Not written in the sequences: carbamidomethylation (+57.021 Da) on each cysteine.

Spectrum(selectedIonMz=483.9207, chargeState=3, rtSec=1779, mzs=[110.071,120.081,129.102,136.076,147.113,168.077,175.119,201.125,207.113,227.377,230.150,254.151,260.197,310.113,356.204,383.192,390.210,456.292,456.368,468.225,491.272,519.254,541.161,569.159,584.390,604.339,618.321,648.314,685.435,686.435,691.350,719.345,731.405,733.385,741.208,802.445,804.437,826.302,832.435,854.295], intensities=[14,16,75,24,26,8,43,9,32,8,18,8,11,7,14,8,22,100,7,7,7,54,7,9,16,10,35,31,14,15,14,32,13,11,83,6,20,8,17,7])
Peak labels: 519.25 [y4]; 175.12 [y1]; 618.32 [y5]; 719.35 [b6]; 648.31 [b5]; 136.08 [imm(Y)]; 390.21 [y3]; 804.44 [a7]; 832.44 [b7]; 356.20 [b3]; 691.35 [a6]; 731.41 [y6]; 802.45 [y7]
Suggested sequence: RAQYEALVETNR, probability 0.99
Modifications: none
Chemical formula: C61H100N20O21
Calculated mass: 1448.7372 Da
Error: +2.1 ppm
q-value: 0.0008

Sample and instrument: Sample source (organism): Homo sapiens. The protease here was trypsin. The instrument used was Q Exactive HF.